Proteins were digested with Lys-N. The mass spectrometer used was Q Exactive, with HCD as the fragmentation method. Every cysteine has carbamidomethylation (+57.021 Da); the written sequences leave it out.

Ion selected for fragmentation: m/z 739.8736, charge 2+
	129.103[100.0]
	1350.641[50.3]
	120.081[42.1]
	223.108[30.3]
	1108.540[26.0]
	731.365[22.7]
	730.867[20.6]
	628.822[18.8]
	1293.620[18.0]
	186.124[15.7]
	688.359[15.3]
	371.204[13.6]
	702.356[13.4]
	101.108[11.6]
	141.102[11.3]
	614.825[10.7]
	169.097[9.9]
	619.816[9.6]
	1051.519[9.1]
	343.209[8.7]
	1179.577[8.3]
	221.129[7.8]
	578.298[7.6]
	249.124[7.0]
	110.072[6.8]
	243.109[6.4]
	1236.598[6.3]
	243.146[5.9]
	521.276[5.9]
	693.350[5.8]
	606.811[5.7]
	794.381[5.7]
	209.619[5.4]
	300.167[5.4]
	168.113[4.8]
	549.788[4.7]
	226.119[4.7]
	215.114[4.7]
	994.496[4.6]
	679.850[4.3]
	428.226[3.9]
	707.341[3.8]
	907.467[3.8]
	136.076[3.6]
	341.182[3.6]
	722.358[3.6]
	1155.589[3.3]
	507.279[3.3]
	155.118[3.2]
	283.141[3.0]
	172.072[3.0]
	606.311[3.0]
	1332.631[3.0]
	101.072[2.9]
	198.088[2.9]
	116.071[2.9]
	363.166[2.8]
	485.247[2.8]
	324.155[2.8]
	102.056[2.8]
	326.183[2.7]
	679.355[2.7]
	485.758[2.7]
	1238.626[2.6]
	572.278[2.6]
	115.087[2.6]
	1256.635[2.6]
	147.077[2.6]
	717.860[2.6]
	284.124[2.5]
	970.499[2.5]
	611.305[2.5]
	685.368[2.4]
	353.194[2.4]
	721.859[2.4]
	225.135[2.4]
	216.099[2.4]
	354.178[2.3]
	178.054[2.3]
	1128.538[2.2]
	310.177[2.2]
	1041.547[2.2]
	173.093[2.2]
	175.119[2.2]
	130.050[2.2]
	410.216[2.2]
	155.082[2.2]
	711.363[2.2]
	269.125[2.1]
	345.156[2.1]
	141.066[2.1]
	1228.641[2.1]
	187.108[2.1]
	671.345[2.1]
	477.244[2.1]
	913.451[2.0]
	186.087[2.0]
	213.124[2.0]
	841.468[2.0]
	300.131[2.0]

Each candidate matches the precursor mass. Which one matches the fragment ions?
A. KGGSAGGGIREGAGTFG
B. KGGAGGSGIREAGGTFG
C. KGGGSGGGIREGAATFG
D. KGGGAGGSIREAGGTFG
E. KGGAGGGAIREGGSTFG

D (KGGGAGGSIREAGGTFG).

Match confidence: secure, 99%
Annotation: 101.108 [a1]; 102.056 [E immonium]; 120.081 [F immonium]; 168.113 [b2-18]; 169.097 [b2-17]; 172.072 [internal GGG]; 186.087 [internal GGA]; 186.124 [b2]; 198.088 [internal GGT-18]; 216.099 [internal GGT]; 221.129 [internal TF-28]; 223.108 [y2]; 225.135 [b3-18]; 226.119 [b3-17]; 243.109 [internal GGGA]; 243.146 [b3]; 249.124 [internal TF]; 283.141 [b4-17]; 300.167 [b4]; 324.155 [y3]; 343.209 [a5]; 353.194 [b5-18]; 354.178 [b5-17]; 363.166 [y4-18]; 371.204 [b5]; 410.216 [b6-18]; 428.226 [b6]; 477.244 [b11-17^2]; 485.247 [b7]; 485.758 [b11^2]; 521.276 [b12^2]; 549.788 [b13^2]; 572.278 [b8]; 578.298 [b14^2]; 619.816 [b15-18^2]; 628.822 [b15^2]; 685.368 [b9]; 693.350 [b16-18^2]; 702.356 [b16^2]; 730.867 [parent-18^2]; 731.365 [parent-17^2]; 794.381 [y8]; 841.468 [b10]; 907.467 [y9]; 970.499 [b11]; 994.496 [y10]; 1041.547 [b12]; 1051.519 [y11]; 1108.540 [y12]; 1155.589 [b14]; 1179.577 [y13]; 1228.641 [a15]; 1236.598 [y14]; 1238.626 [b15-18]; 1256.635 [b15]; 1293.620 [y15]; 1332.631 [y16-18]; 1350.641 [y16]